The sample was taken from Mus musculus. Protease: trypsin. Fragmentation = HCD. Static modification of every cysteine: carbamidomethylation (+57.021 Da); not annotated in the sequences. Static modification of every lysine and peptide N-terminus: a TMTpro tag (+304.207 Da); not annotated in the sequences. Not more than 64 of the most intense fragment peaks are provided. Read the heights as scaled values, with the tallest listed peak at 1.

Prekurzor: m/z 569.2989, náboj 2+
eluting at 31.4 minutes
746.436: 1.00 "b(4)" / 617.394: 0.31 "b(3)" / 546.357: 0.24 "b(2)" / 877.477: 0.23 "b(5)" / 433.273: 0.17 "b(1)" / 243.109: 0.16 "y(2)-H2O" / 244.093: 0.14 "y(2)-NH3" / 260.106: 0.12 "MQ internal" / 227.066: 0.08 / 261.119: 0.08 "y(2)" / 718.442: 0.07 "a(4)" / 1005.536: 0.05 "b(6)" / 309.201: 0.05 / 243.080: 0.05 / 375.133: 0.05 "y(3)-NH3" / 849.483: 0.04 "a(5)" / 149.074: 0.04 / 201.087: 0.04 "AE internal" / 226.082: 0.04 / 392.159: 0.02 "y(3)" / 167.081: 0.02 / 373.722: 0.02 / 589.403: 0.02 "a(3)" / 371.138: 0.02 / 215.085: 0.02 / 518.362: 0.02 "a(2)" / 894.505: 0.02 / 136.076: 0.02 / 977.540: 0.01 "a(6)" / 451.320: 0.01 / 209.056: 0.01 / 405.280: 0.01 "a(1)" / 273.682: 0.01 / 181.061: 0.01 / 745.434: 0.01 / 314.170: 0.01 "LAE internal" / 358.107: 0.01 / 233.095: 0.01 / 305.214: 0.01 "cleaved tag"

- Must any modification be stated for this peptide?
  No reportable modification.

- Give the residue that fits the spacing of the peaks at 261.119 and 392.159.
  Observed difference: 131.040. Matching residue: methionine (M). Residue mass: 131.040.

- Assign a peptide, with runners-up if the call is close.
  QLAEMQN, probability 99%

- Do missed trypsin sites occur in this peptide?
  None.

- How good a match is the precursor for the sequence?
  That is an error of +1.1 ppm, since the calculated m/z is 569.2983.

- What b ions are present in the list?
  b1, b2, b3, b4, b5 and b6.